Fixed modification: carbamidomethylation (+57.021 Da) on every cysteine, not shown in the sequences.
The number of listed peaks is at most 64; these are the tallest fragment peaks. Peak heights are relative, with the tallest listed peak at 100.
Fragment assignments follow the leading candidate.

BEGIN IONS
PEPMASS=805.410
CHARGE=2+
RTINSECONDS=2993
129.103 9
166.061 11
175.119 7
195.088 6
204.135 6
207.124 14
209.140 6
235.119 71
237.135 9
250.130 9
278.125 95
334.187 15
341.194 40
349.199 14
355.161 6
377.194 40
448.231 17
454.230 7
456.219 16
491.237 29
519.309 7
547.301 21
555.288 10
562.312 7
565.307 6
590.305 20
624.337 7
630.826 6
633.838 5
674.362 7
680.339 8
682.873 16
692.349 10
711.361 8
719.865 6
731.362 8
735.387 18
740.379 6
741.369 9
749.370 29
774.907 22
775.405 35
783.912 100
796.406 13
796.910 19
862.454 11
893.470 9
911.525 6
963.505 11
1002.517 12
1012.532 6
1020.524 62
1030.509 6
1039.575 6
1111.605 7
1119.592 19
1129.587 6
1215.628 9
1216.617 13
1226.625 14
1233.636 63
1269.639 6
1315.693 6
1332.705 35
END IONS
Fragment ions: {"204.135": "y2 +GK", "341.194": "y3 +H", "456.219": "y4 +D", "555.288": "y5 +V", "692.349": "y6 +H", "749.370": "y7 +G", "862.454": "y8 +I", "963.505": "y9 +T", "1020.524": "y10 +G", "1119.592": "y11 +V", "1233.636": "y12 +N", "1332.705": "y13 +V", "735.387": "y14++ +H", "278.125": "b2 +(carb)-PH", "377.194": "b3 +V", "491.237": "b4 +N", "590.305": "b5 +V", "1269.639": "b12", "129.103": "y1-H2O", "731.362": "y7-H2O", "1002.517": "y10-H2O", "1215.628": "y12-H2O", "1216.617": "y12-NH3", "250.130": "a2", "349.199": "a3", "562.312": "a5", "796.406": "precursor-H2O++", "195.088": "internal-GH", "209.140": "internal-HV-CO", "237.135": "internal-HV", "796.910": "precursor-H2O++ 13C"}
Interpretation: (carb)-PHVNVGTIGHVDHGK
Assignment confidence: almost certain
PTMs: carbamylation on the N-terminus | Molecular formula: C69H108N24O21 | Monoisotopic mass: 1608.8121 Da | Cleavages seen: 13 of 14 | Source protein: Elongation factor Tu, mitochondrial (TUFM, P49411) | Residues: 59-73 | Organism: Homo sapiens | Order not fixed by the main ion series: G14-K15

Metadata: The sample under study is from Homo sapiens. The sample: run type: fraction series; strain: HEK293; material: cells; dose: 250 µg peptide; fraction: 06. The protein sample was treated with trypsin for digestion. Spectra were acquired by HCD fragmentation.